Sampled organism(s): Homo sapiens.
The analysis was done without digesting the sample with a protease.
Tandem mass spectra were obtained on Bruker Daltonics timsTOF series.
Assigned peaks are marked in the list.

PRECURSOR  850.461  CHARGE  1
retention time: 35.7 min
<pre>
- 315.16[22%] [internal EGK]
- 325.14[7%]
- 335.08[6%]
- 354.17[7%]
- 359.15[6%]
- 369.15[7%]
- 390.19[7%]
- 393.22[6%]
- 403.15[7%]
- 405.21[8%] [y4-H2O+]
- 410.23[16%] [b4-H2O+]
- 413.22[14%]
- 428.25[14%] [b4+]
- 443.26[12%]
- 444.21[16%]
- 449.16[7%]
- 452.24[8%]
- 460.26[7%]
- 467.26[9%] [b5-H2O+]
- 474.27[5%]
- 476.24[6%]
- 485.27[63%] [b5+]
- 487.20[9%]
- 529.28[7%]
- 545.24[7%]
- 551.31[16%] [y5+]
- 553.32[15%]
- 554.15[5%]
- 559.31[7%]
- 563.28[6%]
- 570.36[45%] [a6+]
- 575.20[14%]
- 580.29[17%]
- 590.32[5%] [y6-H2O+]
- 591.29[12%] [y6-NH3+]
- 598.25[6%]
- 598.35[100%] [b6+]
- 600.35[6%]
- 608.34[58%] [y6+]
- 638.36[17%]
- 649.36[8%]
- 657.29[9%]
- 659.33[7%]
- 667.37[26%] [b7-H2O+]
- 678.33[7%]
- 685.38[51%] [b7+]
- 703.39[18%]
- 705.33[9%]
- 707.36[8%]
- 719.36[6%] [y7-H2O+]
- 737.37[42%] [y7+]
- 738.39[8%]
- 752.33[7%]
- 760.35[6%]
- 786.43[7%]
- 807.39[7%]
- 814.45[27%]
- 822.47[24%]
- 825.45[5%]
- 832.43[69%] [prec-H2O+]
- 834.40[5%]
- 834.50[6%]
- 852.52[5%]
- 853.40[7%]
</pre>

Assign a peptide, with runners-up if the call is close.
LEGKGLSF
How sure: 0.99

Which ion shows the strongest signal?
Assignment for m/z 598.35: b6+, i.e. the first 6 residues (LEGKGL), charge 1+.

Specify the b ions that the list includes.
b4, b5, b6 and b7.

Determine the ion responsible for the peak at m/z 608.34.
m/z 608.34, ion y6+, the last 6 residues (GKGLSF), charge 1+.